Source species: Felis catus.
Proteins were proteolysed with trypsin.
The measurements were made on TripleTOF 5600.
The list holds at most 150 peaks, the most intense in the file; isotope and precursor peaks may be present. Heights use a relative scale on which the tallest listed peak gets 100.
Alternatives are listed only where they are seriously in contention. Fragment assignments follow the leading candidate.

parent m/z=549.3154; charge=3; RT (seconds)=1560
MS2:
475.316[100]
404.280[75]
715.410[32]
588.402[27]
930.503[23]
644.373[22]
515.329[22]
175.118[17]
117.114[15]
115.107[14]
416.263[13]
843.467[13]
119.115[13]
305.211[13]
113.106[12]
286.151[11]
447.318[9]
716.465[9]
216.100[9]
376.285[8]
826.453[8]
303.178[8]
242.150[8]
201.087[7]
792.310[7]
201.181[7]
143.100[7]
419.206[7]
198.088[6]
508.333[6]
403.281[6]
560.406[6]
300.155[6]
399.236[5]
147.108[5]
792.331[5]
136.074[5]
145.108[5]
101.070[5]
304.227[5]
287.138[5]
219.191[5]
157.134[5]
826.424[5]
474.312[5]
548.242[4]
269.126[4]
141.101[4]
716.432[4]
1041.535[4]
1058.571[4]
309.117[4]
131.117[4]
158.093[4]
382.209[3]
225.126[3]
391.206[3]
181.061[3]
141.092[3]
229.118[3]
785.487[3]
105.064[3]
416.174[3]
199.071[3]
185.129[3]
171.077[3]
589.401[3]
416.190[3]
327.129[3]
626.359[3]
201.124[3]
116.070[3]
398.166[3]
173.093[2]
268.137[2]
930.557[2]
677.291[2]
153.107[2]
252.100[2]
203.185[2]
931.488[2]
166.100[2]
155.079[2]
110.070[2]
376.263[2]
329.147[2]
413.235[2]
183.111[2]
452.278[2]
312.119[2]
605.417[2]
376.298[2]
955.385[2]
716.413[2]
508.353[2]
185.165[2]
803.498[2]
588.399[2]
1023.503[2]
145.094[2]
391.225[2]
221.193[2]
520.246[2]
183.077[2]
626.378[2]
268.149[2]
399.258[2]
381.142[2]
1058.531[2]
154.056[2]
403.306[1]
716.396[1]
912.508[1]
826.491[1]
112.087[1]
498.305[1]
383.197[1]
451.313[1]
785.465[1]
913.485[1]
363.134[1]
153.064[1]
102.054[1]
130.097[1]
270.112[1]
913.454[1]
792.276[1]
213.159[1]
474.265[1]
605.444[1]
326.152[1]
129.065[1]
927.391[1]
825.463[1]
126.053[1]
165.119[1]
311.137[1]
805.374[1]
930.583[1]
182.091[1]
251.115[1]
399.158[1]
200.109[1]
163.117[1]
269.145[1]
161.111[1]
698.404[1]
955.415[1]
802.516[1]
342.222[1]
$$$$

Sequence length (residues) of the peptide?
It has 12 residues.

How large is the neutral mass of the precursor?
Applying (m/z − 1.00728) × 3 yields 1644.924 Da.

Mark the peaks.
175.118 y1 +R, 303.178 y2 +Q, 416.263 y3 +L, 515.329 y4 +V, 644.373 y5 +E, 715.410 y6 +A, 843.467 y7 +Q, 930.503 y8 +S, 1058.571 y9 +Q, 404.280 b1 +[+304.2054]-V, 475.316 b2 +A, 588.402 b3 +L, 716.465 b4 +Q, 803.498 b5 +S, 158.093 y1-NH3, 286.151 y2-NH3, 399.236 y3-NH3, 498.305 y4-NH3, 626.359 y5-H2O, 825.463 y7-H2O, 826.453 y7-NH3, 413.235 y7-H2O++, 913.485 y8-NH3, 1041.535 y9-NH3, 785.487 b5-H2O, 376.285 a1, 447.318 a2, 560.406 a3, 157.134 AL-CO internal, 173.093 AE-CO internal, 183.077 AE-H2O internal, 185.129 AL internal, 185.165 VL-CO internal, 198.088 QS-H2O internal, 201.087 AE internal, 201.124 EV-CO internal, 213.159 VL internal, 216.100 QS internal, 229.118 EV internal, 242.150 LQ internal, 300.155 AEV internal, 311.137 QAE-H2O internal, 329.147 QAE internal, 101.070 imm. Q, 102.054 imm. E, 112.087 imm. R-NH3, 305.211 intact tag, 113.106 reporter, 115.107 reporter, 117.114 reporter, 119.115 reporter, 589.401 b3 M+1, 716.413 y6 M+1

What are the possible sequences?
[+304.2054]-VALQSQAEVLQR
Certainty: fairly confident

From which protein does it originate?
IRG-type G domain-containing protein (IRGQ, A0ABI7YYL5), residues 166 to 177.

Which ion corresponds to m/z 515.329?
The peak at m/z 515.329 is y4: the last 4 residues (VLQR), charge 1+.

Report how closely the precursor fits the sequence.
Referenced to the computed m/z of 549.3228, the error is -13.5 ppm.

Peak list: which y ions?
y1, y2, y3, y4, y5, y6, y7, y8 and y9.